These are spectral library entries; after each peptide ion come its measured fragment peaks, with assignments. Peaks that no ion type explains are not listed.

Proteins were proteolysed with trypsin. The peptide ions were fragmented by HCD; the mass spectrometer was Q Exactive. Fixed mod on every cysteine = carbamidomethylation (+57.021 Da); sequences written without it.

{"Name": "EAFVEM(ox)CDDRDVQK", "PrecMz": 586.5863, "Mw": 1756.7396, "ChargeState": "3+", "peak_mz": [129.102,130.086,147.113,173.092,183.076,201.087,258.144,275.171,330.145,374.240,559.747,591.748,624.269,647.264,656.268,673.803,705.802,747.334,779.336], "intensity": [47,15,33,34,17,18,18,15,17,24,13,28,38,33,100,24,52,19,28], "annotation": ["y1-18","y1-17","y1","a2","b2-18","b2","y2-17","y2","b3-18","y3","y9-64^2","y9^2","y10-64^2","y10-18^2","y10^2","y11-64^2","y11^2","y12-64^2","y12^2"]}
Posterior probability: 0.98

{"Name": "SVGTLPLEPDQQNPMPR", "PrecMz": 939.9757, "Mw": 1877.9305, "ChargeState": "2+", "peak_mz": [159.112,175.119,183.149,187.108,211.144,272.172,327.166,340.186,345.176,430.266,440.250,458.260,500.264,614.307,711.345,767.888,779.432,870.423,1082.503,1211.544,1324.634,1421.682,1534.766], "intensity": [4,4,5,7,6,7,23,17,14,8,23,8,9,4,40,8,5,9,66,16,6,100,4], "annotation": ["a2","y1","int(LP-28)","b2","int(LP)","y2","b4-18","int(PLE)","b4","a5","b5-18","b5","y4","y5","y12^2","y13^2","b8-18","y7","y9","y10","y11","y12","y13"]}
Posterior probability: 0.99

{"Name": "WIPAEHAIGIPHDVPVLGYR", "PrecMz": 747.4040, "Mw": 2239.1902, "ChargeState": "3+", "peak_mz": [159.091,169.097,175.119,235.118,242.149,272.175,298.139,300.170,350.146,395.206,435.197,449.214,506.235,528.285,576.810,619.319,647.682,704.408,718.400,741.730,753.922,803.479,822.458,822.954,886.966,918.503,922.487,971.019,1055.558,1088.585,1152.614,1322.718,1435.804,1436.812], "intensity": [7,6,8,4,4,77,5,13,6,4,5,4,14,4,25,27,100,43,5,4,5,14,9,10,4,15,4,65,5,4,41,12,4,4], "annotation": ["Imm-W","int(PA)","y1","int(PH)","int(AIG)","a2","int(PAE)","b2","int(PHD)","y3","int(PAEH)","int(PHDV)","int(PAEHA)","y9^2","y10^2","int(PAEHAI)","y18^3","y6","y13^2","parent-17^3","y14^2","y7","y15^2","y15^2 isotope","y16^2","y8","y17^2","y18^2","y9","b10","y10","b12","y13","y13 isotope"]}
Posterior probability: 0.99

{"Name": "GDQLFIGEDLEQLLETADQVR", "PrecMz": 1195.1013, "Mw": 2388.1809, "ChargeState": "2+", "peak_mz": [175.119,200.139,228.134,242.150,244.092,261.159,274.187,300.153,301.114,357.175,386.203,402.245,414.197,517.271,533.272,543.252,544.238,561.266,588.310,656.341,657.328,674.350,689.356,731.375,818.400,860.413,931.485,1044.568,1155.605,1172.629,1284.651,1301.668,1414.749,1458.715,1529.778,1658.825,1697.832,1698.817,1715.845,1828.928,1976.006], "intensity": [18,5,6,5,5,6,6,5,38,5,9,18,26,14,12,5,10,37,16,9,8,22,35,5,38,6,34,22,5,24,5,21,15,6,23,13,6,7,100,38,16], "annotation": ["y1","int(QV-28)","int(QV)","int(QL)","int(DQ)","int(LF)","y2","int(IGE)","b3","int(DQL)","a4","y3","b4","y4","a5","b5-18","b5-17","b5","y5","b6-18","b6-17","b6","y6","b7","y7","b8","y8","y9","y10-17","y10","y11-17","y11","y12","b13","y13","y14","y15-18","y15-17","y15","y16","y17"]}
Posterior probability: 0.99

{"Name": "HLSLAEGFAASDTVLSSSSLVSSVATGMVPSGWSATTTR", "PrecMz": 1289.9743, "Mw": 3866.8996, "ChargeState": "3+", "peak_mz": [377.214,478.262,522.304,549.299,636.330,651.345,691.339,700.350,756.886,791.401,800.403,834.913,855.432,878.428,879.429,921.943,926.470,966.456,978.479,987.494,997.509,1028.020,1037.027,1045.506,1063.514,1080.545,1084.539,1162.582,1199.572,1209.118,1279.153,1293.624,1300.613,1344.648,1350.644,1381.671,1399.683,1451.692,1512.763,1522.728,1599.796,1621.793,1686.826,1708.829,1773.855,1795.857,1894.949,1973.989,2073.060], "intensity": [3,3,2,2,6,4,3,2,3,2,3,3,5,2,3,3,6,2,9,2,7,3,6,2,100,3,3,18,3,2,2,10,3,2,21,3,10,14,12,18,5,3,2,3,2,6,2,3,6], "annotation": ["y3","y4","b5","y5","y6","b6","b14-18^2","b14^2","b15^2","b16-18^2","b16^2","b17-18^2","b8","b18-18^2","y8","b19-18^2","b9","y9","b20-18^2","b20^2","b10","b21-18^2","b21^2","y10-18","y10","b22^2","b11","y11","b12","b25^2","b27-18^2","y12","b13","b28-18^2","y13","b14-18","b14","y14","b15","y15","b16","y16","b17","y17","b18","y18","y19","b20","b21"]}
Posterior probability: 0.99